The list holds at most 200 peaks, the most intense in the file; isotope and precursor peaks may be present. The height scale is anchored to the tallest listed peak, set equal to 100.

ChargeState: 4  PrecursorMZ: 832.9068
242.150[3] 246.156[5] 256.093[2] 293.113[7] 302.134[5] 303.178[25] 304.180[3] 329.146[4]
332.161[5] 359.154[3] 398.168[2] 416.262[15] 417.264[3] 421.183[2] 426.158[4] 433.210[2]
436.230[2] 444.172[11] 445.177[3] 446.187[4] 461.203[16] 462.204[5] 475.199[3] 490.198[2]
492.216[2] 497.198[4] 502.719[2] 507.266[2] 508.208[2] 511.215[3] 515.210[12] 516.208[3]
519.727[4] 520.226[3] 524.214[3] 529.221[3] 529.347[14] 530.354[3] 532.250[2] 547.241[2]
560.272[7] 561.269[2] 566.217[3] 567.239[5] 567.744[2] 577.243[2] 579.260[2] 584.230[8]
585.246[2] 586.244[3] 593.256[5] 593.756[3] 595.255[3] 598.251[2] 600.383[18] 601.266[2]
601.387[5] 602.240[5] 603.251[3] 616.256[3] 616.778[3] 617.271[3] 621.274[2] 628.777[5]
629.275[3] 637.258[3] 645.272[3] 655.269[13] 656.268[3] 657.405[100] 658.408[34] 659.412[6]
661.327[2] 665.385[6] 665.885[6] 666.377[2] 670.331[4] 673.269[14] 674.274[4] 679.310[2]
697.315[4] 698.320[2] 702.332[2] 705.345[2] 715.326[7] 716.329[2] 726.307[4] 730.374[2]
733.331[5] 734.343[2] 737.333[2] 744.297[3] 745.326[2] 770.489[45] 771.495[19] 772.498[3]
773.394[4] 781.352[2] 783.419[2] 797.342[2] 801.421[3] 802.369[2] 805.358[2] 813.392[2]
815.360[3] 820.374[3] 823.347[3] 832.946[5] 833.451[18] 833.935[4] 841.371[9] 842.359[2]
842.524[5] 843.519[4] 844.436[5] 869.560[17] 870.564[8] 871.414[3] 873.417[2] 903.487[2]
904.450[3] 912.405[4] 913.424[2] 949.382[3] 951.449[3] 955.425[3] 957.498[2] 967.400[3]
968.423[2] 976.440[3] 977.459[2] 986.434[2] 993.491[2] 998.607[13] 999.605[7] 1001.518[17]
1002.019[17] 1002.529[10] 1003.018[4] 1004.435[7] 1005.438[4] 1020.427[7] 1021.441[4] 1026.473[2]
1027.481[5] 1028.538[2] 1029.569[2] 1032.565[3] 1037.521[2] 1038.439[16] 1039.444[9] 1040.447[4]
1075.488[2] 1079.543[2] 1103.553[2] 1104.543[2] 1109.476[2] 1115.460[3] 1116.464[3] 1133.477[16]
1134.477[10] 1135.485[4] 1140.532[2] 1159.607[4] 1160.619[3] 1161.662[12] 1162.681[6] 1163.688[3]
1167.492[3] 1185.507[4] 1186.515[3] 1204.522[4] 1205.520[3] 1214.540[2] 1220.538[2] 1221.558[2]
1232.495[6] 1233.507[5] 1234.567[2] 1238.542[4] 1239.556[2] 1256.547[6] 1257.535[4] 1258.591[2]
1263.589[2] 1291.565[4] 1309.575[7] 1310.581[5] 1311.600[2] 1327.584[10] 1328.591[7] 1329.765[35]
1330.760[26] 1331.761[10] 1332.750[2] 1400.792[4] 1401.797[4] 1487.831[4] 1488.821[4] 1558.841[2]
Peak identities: 242.150 [internal LGA], 246.156 [y2], 293.113 [internal YE], 302.134 [b3], 303.178 [y3], 304.180 [y3+i], 329.146 [internal PSGS], 332.161 [internal PAY], 359.154 [b4], 416.262 [y4], 417.264 [y4+i], 444.172 [internal PSGSD], 445.177 [internal PSGSD+i], 446.187 [b5], 461.203 [internal PAYE], 462.204 [internal PAYE+i], 515.210 [internal PSGSDA], 529.221 [b6-H2O], 529.347 [y5], 530.354 [y5+i], 547.241 [b6], 560.272 [internal PAYEV], 600.383 [y6], 601.387 [y6+i], 616.256 [b7-H2O], 657.405 [y7], 658.408 [y7+i], 659.412 [y7+2i], 665.385 [y13^2], 665.885 [y13^2+i], 705.345 [a8], 715.326 [b8-H2O], 716.329 [b8-H2O+i], 733.331 [b8], 770.489 [y8], 771.495 [y8+i], 772.498 [y8+2i], 802.369 [b9-H2O], 820.374 [b9], 869.560 [y9], 870.564 [y9+i], 949.382 [b10-H2O], 967.400 [b10], 998.607 [y10], 999.605 [y10+i], 1001.518 [y21^2], 1002.019 [y21^2+i], 1002.529 [y21^2+2i], 1020.427 [b11-H2O], 1038.439 [b11], 1039.444 [b11+i], 1040.447 [b11+2i], 1161.662 [y11], 1167.492 [b12-H2O], 1185.507 [b12], 1186.515 [b12+i], 1238.542 [b13-H2O], 1239.556 [b13-H2O+i], 1256.547 [b13], 1263.589 [b14-CH4SO], 1309.575 [b14-H2O], 1310.581 [b14-H2O+i], 1327.584 [b14], 1328.591 [b14+i], 1329.765 [y13], 1330.760 [y13+i], 1331.761 [y13+2i], 1400.792 [y14], 1401.797 [y14+i], 1487.831 [y15], 1558.841 [y16]
ID: SDVGSTSVSM[Oxidation]AFAAPSGSDASAPAYEVLGALLGAR
Estimated probability: 99%
Molecular formula: C142H226N38O52S
Monoisotopic mass: 3327.5929 Da
Precursor mass error: +1.6 ppm
Cleavages seen: 25 of 34
Protein match: Mitochondrial Processing Peptidase alpha subunit (MPP, D8LCU2)
Precursor neutral mass: 3327.598 Da

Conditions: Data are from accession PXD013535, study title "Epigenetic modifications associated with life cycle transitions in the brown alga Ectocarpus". Source species: Ectocarpus siliculosus. Histones acid-extracted from isolated nuclei, TCA-precipitated, separated on 14% SDS-PAGE; bands excised and digested with trypsin/LysC (or chymotrypsin, ArgC, elastase); nanoLC-MS/MS on Q Exactive HF-X or TripleTOF 6600, Mascot search. Conditions of this sample: strain: Ec32; material: histones from isolated nuclei; extract: acid-extracted histones, SDS-PAGE gel band, protease digest. The proteins had been digested by trypsin. Instrument and fragmentation method: Q Exactive HF-X, HCD.